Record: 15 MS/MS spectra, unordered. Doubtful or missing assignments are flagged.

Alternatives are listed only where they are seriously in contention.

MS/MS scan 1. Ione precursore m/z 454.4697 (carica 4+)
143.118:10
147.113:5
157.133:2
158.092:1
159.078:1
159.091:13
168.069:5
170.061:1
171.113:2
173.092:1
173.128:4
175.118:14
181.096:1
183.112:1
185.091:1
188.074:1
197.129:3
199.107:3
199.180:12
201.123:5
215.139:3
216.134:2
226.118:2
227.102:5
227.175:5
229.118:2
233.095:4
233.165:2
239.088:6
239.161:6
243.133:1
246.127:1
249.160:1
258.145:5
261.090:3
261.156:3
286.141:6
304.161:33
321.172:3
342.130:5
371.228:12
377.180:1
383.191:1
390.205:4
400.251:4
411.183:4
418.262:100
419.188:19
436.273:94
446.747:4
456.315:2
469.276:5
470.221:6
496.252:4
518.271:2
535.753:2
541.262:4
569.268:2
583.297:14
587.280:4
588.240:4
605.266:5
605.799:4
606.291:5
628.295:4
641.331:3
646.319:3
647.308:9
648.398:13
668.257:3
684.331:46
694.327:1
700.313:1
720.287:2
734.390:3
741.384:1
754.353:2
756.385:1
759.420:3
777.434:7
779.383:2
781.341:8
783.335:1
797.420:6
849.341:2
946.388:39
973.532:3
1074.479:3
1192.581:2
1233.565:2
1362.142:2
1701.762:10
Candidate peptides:
#1 IK(+14.02)DPDASKPEDWDER (70%)
#2 IKD(+14.02)PDASKPEDWDER (15%)
Localization is not certain.
Peak identities under the best match: 175.118 -> y(1), 304.161 -> y(2), 419.188 -> y(3), 605.266 -> y(4), 720.287 -> y(5), 849.341 -> y(6), 946.388 -> y(7), 1074.479 -> y(8), 1701.762 -> y(14), 371.228 -> b(3), 605.799 -> b(11) 2+, 158.092 -> y(1)-NH3, 588.240 -> y(4)-NH3, 1192.581 -> b(11)-H2O, 342.130 -> int PED, 470.221 -> int K(+14.02)DPD, 159.091 -> immonium W

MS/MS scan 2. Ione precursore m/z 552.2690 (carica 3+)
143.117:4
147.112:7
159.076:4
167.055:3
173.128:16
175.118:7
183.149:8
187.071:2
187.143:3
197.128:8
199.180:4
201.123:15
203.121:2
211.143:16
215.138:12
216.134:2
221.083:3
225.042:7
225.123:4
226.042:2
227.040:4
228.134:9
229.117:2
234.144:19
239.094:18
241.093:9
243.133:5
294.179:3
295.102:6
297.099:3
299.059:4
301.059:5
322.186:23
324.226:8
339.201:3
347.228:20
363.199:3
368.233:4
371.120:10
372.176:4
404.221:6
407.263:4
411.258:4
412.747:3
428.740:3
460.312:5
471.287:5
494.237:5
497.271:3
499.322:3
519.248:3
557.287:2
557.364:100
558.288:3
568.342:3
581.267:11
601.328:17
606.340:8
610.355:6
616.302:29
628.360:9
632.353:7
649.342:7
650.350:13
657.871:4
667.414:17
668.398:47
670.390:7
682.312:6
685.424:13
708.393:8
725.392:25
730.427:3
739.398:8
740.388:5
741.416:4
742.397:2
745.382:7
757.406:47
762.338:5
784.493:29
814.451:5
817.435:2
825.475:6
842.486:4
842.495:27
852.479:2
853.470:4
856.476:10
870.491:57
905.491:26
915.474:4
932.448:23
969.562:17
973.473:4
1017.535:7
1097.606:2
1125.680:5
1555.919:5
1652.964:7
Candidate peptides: none found

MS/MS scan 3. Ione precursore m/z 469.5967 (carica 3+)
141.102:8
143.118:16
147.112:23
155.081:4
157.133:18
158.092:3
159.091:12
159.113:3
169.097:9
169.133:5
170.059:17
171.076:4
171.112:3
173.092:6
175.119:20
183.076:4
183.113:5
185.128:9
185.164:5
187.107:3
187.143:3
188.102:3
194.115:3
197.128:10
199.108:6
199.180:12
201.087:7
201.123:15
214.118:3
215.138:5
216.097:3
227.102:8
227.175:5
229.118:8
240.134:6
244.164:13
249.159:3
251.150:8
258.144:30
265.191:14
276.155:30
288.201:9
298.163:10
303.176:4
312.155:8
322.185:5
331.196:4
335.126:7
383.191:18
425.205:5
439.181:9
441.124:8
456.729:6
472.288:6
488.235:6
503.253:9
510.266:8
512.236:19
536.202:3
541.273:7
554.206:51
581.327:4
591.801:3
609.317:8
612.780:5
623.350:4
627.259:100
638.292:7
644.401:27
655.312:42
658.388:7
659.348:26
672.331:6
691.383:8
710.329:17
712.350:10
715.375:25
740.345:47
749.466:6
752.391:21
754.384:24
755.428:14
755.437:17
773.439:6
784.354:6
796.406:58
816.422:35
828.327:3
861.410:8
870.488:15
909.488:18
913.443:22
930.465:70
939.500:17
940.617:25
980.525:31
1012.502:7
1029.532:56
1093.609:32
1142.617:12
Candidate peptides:
#1 EAILAIHK(+27.99)EAQR (90%)
Peak identities: 175.119 -> y(1), 303.176 -> y(2), 503.253 -> y(4), 659.348 -> y(5), 796.406 -> y(6), 909.488 -> y(7), 980.525 -> y(8), 1093.609 -> y(9), 201.087 -> b(2), 158.092 -> y(1)-NH3, 183.076 -> b(2)-H2O, 173.092 -> a(2)

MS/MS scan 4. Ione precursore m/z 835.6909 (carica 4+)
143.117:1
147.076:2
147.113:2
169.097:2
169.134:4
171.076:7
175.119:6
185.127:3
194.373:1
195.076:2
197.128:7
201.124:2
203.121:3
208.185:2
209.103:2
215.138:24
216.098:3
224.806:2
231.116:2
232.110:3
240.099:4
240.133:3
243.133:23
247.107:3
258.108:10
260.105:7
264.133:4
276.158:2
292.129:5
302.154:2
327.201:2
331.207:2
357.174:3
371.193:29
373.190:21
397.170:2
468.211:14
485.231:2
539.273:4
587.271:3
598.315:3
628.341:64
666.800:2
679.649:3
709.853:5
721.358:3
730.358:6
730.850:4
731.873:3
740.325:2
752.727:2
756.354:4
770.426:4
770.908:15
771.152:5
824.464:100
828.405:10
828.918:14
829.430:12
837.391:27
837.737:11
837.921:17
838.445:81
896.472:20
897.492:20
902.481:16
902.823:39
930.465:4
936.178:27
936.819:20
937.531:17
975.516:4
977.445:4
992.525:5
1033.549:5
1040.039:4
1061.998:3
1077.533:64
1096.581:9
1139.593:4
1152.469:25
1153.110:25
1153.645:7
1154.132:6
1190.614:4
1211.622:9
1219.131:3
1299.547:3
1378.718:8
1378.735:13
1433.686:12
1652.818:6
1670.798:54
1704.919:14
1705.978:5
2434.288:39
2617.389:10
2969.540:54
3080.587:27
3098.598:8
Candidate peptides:
#1 LEQYTSAIEGTK(+27.99)SAKPTKPAASDLPVPAEGVR (20%)
#2 LEQYTSAIEGTKSAK(+27.99)PTKPAASDLPVPAEGVR (15%)
Localization is not certain.
Peak identities under the best match: 175.119 -> y(1), 331.207 -> y(3), 628.341 -> y(6), 824.464 -> y(8), 937.531 -> y(9), 1139.593 -> y(11), 1378.735 -> y(14), 1704.919 -> y(17), 1153.110 -> y(23) 2+, 2434.288 -> y(24), 902.481 -> y(27) 3+, 936.178 -> y(28) 3+, 2969.540 -> y(29), 243.133 -> b(2), 371.193 -> b(3), 3080.587 -> y(30)-NH3, 709.853 -> b(13)-H2O 2+, 215.138 -> a(2), 240.133 -> int PAA, 258.108 -> int AEG, 327.201 -> int KPT, 357.174 -> int AEGV, 902.823 -> y(27) 3+ isotope

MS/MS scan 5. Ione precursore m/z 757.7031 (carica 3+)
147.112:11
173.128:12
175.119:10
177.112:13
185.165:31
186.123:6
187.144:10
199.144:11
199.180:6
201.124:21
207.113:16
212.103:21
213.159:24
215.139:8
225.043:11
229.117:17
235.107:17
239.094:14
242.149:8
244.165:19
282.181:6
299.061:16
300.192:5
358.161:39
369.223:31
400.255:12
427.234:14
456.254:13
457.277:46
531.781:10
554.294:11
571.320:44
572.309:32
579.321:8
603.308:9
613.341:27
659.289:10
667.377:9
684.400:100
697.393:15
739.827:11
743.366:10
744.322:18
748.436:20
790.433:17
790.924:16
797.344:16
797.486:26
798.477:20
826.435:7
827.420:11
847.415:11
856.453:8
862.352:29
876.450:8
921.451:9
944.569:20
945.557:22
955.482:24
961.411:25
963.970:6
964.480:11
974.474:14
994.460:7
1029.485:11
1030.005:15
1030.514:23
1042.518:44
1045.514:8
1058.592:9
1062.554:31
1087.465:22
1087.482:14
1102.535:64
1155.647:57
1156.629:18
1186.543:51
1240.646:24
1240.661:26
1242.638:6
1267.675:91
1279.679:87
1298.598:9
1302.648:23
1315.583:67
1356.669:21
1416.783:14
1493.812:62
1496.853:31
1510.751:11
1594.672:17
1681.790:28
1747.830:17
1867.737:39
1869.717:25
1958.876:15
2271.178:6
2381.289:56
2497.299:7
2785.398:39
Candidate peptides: none found

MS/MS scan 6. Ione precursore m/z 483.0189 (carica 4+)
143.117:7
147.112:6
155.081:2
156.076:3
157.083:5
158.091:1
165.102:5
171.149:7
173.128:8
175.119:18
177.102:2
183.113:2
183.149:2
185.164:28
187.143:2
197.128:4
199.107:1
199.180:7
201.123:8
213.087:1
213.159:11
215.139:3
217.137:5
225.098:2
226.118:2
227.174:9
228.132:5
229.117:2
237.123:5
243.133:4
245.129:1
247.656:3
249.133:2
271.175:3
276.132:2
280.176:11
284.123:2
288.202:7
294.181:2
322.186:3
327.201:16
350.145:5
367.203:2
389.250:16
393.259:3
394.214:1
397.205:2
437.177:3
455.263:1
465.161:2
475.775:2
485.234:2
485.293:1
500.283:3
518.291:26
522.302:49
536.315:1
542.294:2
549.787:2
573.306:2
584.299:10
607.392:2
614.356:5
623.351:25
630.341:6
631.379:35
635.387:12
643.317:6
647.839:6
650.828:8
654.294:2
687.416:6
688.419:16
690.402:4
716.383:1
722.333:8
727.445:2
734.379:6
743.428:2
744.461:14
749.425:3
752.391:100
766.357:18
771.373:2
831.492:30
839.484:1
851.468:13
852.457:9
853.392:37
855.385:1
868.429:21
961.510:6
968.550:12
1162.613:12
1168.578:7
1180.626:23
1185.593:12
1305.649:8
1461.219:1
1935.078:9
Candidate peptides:
#1 K(+14.02)HLEINPDHSIIETLR (90%)
Peak identities: 175.119 -> y(1), 288.202 -> y(2), 389.250 -> y(3), 518.291 -> y(4), 631.379 -> y(5), 744.461 -> y(6), 831.492 -> y(7), 968.550 -> y(8), 542.294 -> y(9) 2+, 1180.626 -> y(10), 394.214 -> y(10) 3+, 647.839 -> y(11) 2+, 280.176 -> b(2), 393.259 -> b(3), 522.302 -> b(4), 635.387 -> b(5), 749.425 -> b(6), 961.510 -> b(8), 549.787 -> b(9) 2+, 1185.593 -> b(10), 158.091 -> y(1)-NH3, 271.175 -> y(2)-NH3, 500.283 -> y(4)-H2O, 614.356 -> y(5)-NH3, 475.775 -> y(8)-H2O 2+, 1162.613 -> y(10)-H2O, 1168.578 -> b(10)-NH3, 584.299 -> b(10)-H2O 2+, 607.392 -> a(5), 350.145 -> int PDH, 437.177 -> int PDHS

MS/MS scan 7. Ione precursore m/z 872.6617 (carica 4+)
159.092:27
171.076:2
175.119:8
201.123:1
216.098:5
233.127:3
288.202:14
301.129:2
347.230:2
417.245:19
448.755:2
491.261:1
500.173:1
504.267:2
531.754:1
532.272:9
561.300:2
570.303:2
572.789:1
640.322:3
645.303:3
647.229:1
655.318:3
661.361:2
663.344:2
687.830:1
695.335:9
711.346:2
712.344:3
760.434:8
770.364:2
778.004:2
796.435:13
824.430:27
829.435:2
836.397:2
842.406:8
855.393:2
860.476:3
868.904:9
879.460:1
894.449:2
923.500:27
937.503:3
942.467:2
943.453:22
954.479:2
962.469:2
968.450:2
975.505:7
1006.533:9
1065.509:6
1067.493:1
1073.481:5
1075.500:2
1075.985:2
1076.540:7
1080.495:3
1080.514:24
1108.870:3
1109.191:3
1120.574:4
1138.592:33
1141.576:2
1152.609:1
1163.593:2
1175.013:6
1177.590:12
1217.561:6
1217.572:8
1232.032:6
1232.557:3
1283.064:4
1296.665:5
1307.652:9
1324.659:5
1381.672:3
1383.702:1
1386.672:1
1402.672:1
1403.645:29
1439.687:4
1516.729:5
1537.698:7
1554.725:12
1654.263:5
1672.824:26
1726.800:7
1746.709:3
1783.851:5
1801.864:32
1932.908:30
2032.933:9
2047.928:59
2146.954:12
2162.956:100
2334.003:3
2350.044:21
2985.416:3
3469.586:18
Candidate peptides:
#1 YPIEHGIITNWDDM(+15.99)EK(+27.99)IWHHSFYNELR (65%)
#2 YPIEHGIITNWDDMEK(+27.99)IW(+15.99)HHSFYNELR (10%)
Localization is not certain.
Peak identities under the best match: 175.119 -> y(1), 288.202 -> y(2), 417.245 -> y(3), 1065.509 -> y(8), 645.303 -> y(14) 3+, 2350.044 -> y(17), 1232.557 -> y(18) 2+, 1283.064 -> y(19) 2+, 2985.416 -> y(23), 1108.870 -> y(26) 3+, 640.322 -> b(5), 923.500 -> b(8), 1138.592 -> b(10), 1324.659 -> b(11), 1439.687 -> b(12), 1554.725 -> b(13), 1067.493 -> b(25) 3+, 2146.954 -> y(16)-NH3, 1073.481 -> y(16)-H2O 2+, 1654.263 -> y(26)-NH3 2+, 1006.533 -> b(9)-H2O, 1120.574 -> b(10)-H2O, 1307.652 -> b(11)-NH3, 711.346 -> b(12)-H2O 2+, 1537.698 -> b(13)-NH3, 233.127 -> a(2), 159.092 -> immonium W

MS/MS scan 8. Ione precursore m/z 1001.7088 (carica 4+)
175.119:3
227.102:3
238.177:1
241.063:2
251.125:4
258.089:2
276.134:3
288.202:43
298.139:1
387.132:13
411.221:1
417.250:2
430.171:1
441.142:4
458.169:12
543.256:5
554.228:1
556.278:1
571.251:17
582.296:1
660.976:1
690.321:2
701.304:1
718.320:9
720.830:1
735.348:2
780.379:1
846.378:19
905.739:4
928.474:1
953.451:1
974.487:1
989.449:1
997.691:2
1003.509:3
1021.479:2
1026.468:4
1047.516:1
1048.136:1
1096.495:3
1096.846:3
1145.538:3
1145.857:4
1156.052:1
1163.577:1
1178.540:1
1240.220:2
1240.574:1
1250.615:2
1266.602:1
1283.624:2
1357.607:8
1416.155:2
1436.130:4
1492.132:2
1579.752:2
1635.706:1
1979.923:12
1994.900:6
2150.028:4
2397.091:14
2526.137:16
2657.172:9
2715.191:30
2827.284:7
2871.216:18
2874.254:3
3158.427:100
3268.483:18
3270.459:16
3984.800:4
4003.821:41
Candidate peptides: unidentified

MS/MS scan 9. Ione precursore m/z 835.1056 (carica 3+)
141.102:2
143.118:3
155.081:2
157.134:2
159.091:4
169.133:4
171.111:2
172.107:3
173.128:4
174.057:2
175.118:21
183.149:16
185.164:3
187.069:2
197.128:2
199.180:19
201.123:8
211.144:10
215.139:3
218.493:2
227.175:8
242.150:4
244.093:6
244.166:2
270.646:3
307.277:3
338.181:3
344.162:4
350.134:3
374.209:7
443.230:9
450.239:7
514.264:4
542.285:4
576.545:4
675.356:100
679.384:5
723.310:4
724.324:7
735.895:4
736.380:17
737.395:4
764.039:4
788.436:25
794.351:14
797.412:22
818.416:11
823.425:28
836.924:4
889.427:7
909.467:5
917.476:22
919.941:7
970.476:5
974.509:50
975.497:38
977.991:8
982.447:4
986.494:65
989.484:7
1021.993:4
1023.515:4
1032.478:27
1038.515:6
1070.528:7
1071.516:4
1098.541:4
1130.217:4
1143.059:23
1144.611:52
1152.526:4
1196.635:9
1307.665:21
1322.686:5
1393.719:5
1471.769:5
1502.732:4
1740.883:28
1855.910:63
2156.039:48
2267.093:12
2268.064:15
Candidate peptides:
#1 YGK(+14.02)SPYLYPLYGLGELPQGFAR (80%)
Peak identities: 175.118 -> y(1), 675.356 -> y(6), 338.181 -> y(6) 2+, 788.436 -> y(7), 917.476 -> y(8), 974.509 -> y(9), 1144.611 -> y(11), 1307.665 -> y(12), 450.239 -> b(4), 823.425 -> b(7), 986.494 -> b(8), 542.285 -> b(9) 2+, 1196.635 -> b(10), 143.118 -> int GL-CO, 171.111 -> int GL, 183.149 -> int PL-CO, 187.069 -> int GE, 211.144 -> int PL, 374.209 -> int PYL

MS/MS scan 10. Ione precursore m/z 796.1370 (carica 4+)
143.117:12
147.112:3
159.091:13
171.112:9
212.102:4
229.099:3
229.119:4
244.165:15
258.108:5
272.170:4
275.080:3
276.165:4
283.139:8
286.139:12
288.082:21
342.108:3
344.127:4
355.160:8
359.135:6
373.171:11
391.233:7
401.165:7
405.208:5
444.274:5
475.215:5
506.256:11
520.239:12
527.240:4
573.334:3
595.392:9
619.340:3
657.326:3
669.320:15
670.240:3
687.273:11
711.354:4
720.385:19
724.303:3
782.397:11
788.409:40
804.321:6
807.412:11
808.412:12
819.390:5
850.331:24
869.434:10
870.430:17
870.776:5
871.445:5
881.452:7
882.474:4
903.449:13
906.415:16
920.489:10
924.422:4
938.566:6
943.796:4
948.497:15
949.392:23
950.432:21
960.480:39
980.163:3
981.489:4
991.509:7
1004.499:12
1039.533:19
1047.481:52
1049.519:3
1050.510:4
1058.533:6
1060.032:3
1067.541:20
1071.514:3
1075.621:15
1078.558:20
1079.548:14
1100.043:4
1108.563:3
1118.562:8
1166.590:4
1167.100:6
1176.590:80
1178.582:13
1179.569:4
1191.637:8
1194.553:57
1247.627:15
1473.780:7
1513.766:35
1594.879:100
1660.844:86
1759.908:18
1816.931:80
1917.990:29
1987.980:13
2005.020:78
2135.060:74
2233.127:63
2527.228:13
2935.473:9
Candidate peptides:
#1 WGDAGAEYVVESTGVFTTMEK(+14.02)AGAHLQGGAK (30%)
#2 WGDAGAEYVVESTGVFTTME(+14.02)KAGAHLQGGAK (5%)
Localization is not certain.
Peak identities under the best match: 147.112 -> y(1), 573.334 -> y(6), 1513.766 -> y(15), 1660.844 -> y(16), 1759.908 -> y(17), 1816.931 -> y(18), 1917.990 -> y(19), 2005.020 -> y(20), 1067.541 -> y(21) 2+, 2233.127 -> y(22), 1166.590 -> y(23) 2+, 980.163 -> y(29) 3+, 359.135 -> b(3), 687.273 -> b(7), 850.331 -> b(8), 949.392 -> b(9), 871.445 -> y(17)-H2O 2+, 1987.980 -> y(20)-NH3, 1058.533 -> y(21)-H2O 2+, 1108.563 -> y(22)-NH3 2+, 258.108 -> int GAE, 159.091 -> immonium W, 1167.100 -> y(23) 2+ isotope

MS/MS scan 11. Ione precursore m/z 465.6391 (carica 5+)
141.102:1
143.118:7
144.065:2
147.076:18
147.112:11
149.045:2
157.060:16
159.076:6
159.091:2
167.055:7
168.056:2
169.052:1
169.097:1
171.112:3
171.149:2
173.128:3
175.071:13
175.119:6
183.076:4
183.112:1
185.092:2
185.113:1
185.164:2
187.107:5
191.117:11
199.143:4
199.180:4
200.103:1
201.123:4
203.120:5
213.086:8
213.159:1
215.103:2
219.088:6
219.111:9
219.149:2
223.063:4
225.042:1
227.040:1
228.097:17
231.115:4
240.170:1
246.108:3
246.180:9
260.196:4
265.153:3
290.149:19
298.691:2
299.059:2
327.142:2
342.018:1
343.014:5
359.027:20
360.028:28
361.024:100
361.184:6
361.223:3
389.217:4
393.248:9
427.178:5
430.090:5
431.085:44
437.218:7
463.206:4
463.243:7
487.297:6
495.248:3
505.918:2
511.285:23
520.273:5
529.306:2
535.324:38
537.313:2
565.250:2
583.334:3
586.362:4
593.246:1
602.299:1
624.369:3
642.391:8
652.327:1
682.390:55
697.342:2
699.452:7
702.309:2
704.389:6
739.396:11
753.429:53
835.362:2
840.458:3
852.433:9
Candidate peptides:
#1 GPK(+14.02)VDIDAPDVDVHGPDWHLK (30%)
#2 GPKVD(+14.02)IDAPDVDVHGPDWHLK (5%)
Localization is not certain.
Peak identities under the best match: 147.112 -> y(1), 260.196 -> y(2), 583.334 -> y(4), 852.433 -> y(7), 495.248 -> y(8) 2+, 602.299 -> y(10) 2+, 511.285 -> b(5), 624.369 -> b(6), 739.396 -> b(7), 159.091 -> immonium W

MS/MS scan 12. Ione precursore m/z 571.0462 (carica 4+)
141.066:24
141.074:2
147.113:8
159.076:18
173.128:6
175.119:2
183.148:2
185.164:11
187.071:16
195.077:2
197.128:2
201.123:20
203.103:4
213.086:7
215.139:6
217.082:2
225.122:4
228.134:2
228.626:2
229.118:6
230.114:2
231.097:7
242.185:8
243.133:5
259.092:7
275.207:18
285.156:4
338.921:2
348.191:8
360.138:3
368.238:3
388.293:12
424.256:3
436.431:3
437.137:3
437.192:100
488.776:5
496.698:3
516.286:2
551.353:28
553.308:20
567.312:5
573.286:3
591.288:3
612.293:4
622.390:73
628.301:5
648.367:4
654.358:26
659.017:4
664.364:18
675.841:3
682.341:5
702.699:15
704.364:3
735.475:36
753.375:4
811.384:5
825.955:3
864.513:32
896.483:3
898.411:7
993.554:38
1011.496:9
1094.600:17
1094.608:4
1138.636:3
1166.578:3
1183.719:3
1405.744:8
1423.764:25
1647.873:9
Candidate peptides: unassigned

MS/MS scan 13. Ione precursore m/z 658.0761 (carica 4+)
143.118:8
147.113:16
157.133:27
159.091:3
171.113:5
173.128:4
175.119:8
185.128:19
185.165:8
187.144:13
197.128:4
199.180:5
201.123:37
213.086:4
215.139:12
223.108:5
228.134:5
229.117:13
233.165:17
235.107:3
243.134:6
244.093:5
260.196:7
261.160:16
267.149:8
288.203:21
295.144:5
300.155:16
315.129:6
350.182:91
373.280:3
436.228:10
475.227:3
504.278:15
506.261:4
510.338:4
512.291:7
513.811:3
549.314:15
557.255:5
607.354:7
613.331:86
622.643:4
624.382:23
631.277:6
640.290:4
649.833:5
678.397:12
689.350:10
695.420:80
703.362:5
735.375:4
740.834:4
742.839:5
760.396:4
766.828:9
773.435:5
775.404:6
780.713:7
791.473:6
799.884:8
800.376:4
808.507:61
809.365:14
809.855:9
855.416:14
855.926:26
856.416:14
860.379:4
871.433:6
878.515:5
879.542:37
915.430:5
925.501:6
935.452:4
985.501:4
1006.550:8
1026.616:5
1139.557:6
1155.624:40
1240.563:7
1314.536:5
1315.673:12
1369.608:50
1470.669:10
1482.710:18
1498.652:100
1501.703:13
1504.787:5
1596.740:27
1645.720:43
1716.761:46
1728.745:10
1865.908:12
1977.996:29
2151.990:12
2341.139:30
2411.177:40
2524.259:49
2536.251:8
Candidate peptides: no peptide assigned

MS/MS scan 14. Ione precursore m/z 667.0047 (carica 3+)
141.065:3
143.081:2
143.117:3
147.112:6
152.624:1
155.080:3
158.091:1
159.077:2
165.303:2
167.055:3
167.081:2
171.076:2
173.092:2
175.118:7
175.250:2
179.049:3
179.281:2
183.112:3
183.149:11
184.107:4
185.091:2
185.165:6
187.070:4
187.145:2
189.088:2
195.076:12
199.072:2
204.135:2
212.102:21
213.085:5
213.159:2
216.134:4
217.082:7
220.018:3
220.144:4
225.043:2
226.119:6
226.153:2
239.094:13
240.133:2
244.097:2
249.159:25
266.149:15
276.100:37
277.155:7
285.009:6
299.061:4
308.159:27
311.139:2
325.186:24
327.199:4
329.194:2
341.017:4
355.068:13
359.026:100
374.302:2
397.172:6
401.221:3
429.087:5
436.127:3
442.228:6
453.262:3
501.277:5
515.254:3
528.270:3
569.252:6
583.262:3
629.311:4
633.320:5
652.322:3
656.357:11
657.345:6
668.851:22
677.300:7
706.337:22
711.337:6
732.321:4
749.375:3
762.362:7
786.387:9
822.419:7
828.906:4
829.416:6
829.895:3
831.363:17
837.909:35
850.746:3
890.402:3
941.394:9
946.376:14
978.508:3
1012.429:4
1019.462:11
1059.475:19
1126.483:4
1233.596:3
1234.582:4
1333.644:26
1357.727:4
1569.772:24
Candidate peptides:
#1 NPLPSKETIEQEK(+14.02)QAGES (40%)
Peak identities: 633.320 -> y(6), 762.362 -> y(7), 1019.462 -> y(9), 1233.596 -> y(11), 837.909 -> y(15) 2+, 212.102 -> b(2), 325.186 -> b(3), 217.082 -> y(2)-H2O, 828.906 -> y(15)-H2O 2+, 195.076 -> b(2)-NH3, 308.159 -> b(3)-NH3, 749.375 -> b(7)-NH3, 184.107 -> a(2), 442.228 -> int PSKE, 656.357 -> int PSKETI, 829.416 -> y(15)-H2O 2+ isotope

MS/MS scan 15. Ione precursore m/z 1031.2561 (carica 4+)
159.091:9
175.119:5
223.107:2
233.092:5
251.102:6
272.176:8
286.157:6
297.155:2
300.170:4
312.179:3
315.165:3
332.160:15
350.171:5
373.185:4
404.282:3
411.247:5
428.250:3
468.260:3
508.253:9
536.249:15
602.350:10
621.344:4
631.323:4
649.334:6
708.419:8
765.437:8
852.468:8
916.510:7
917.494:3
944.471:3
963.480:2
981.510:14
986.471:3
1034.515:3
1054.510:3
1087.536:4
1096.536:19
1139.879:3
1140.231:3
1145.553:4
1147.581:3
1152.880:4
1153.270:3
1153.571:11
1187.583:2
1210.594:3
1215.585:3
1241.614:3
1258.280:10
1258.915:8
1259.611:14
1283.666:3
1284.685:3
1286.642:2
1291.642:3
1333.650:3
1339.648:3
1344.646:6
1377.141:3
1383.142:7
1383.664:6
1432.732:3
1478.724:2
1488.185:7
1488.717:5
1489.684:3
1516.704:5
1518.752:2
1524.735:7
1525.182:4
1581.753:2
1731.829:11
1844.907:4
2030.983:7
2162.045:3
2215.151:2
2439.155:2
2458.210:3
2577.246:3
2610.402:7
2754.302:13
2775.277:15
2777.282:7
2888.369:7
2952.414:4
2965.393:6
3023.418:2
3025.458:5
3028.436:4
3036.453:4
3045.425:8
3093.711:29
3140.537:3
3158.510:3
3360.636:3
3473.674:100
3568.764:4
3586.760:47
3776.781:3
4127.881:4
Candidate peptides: unassigned

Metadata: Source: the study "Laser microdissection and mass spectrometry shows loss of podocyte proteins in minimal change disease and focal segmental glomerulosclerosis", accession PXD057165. The specimen is from Homo sapiens. FFPE kidney sections on PEN slides, deparaffinized; glomeruli laser-microdissected; proteins extracted by heating at 98°C in Tris/zwittergent, reduced with TCEP, alkylated with iodoacetamide, digested with trypsin/LysC; label-free LC-MS/MS on Q Exactive. The digestion used trypsin. The instrument used was Q Exactive.